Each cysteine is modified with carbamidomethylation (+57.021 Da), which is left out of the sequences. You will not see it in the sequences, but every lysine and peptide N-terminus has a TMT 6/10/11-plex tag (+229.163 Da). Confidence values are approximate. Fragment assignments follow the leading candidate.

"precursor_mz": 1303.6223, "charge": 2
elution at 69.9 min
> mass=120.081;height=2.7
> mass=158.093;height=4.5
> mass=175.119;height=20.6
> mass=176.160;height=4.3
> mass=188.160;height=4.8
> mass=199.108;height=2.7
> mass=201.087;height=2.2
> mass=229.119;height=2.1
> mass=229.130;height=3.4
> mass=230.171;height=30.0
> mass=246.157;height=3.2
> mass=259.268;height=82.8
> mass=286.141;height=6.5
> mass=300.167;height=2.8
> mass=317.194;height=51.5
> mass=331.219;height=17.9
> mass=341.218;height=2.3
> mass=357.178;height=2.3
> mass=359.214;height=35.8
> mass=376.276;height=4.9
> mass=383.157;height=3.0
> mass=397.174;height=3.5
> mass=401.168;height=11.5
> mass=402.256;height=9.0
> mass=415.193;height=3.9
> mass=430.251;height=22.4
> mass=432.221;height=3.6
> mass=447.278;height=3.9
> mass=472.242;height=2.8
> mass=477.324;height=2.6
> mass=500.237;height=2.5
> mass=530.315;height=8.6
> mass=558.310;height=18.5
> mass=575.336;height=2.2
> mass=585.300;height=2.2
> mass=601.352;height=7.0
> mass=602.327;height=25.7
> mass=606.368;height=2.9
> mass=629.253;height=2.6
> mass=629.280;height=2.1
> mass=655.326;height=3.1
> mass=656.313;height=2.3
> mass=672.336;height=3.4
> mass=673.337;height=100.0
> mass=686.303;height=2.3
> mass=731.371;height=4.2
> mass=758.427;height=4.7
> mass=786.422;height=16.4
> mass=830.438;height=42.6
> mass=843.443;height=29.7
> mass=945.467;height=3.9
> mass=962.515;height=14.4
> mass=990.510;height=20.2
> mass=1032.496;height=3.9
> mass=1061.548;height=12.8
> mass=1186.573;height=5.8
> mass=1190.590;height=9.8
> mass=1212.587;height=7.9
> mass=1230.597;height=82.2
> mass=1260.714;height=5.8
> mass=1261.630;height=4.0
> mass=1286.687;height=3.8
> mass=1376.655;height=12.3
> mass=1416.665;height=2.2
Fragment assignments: 175.12 is y1 +R; 246.16 is y2 +A; 317.19 is y3 +A; 432.22 is y4 +D; 602.33 is y6 +GL; 731.37 is y7 +E; 830.44 is y8 +V; 945.47 is y9 +D; 1032.50 is y10 +S; 1230.60 is y12 +PT; 1416.67 is y14 +AD; 359.21 is b1 +E; 430.25 is b2 +A; 558.31 is b3 +Q; 673.34 is b4 +D; 786.42 is b5 +L; 843.44 is b6 +G; 990.51 is b7 +F; 1061.55 is b8 +A; 1190.59 is b9 +E; 1261.63 is b10 +A; 1376.66 is b11 +D; 158.09 is y1-17; 229.13 is y2-17; 300.17 is y3-17; 415.19 is y4-17; 585.30 is y6-17; 1212.59 is y12-18; 655.33 is b4-18; 656.31 is b4-17; 331.22 is a1; 402.26 is a2; 530.32 is a3; 758.43 is a5; 962.52 is a7; 199.11 is PT internal; 201.09 is AE internal; 229.12 is DL internal; 286.14 is DLG internal; 357.18 is QDL internal; 401.17 is DPTS internal; 500.24 is PTSDV internal; 629.28 is PTSDVE internal; 120.08 is imm(F); 230.17 is whole tag
Proposed sequence: EAQDLGFAEADPTSDVEGLDAAR (prob. 99%)
Mass error: -1.8 ppm
Share of listed intensity explained: 82%
Bond coverage: 20 of 22
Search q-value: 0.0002
Species: Bacillus subtilis
Neutral mass: 2605.230 Da
Residues whose order the peaks leave open: P12-T13, G18-L19

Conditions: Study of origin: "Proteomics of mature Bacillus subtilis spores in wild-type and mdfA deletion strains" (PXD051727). The sample analysed here came from Bacillus subtilis PY79. enzyme=trypsin. Mass spectrometer used: Orbitrap Fusion.